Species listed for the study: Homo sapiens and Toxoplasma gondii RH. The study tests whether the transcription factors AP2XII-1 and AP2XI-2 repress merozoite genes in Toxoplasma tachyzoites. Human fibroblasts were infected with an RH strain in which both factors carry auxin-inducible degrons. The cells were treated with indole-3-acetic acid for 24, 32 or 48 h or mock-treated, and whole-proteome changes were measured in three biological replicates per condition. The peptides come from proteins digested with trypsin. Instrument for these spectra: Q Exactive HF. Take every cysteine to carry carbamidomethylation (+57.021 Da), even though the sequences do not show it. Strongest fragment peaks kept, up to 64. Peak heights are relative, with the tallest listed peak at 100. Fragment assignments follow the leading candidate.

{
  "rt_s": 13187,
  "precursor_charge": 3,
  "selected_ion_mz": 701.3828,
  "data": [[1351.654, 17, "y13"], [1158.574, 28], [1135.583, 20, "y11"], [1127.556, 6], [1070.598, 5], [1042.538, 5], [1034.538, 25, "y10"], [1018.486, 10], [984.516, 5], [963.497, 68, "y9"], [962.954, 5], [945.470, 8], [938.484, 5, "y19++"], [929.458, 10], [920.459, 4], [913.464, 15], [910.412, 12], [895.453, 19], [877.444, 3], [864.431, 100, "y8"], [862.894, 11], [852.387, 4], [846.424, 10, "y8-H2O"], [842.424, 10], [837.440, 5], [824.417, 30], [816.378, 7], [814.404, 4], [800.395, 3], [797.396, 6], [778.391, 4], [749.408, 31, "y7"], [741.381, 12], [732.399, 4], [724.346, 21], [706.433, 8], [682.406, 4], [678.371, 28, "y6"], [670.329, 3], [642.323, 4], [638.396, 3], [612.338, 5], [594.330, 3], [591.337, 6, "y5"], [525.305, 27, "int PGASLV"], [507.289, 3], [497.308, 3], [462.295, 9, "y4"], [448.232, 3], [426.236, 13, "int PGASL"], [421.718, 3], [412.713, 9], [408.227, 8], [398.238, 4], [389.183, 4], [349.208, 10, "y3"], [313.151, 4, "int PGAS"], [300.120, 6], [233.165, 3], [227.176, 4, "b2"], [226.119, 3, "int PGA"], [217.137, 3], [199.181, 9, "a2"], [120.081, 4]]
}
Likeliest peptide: ILPGASLVSETAVDASEITTK - 0.99
Modifications: none | Calculated mass: 2101.1154 Da | Precursor error: +5.3 ppm | Bond coverage: 11 of 20 | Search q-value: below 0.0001 | From protein: SAG-related sequence SRS44 (BN1205_081610, B9QEX1) | Position in protein: 646-666 | Measured neutral mass: 2101.127 Da | Order not fixed by the main ion series: P3-V8, S9-E10, T19-K21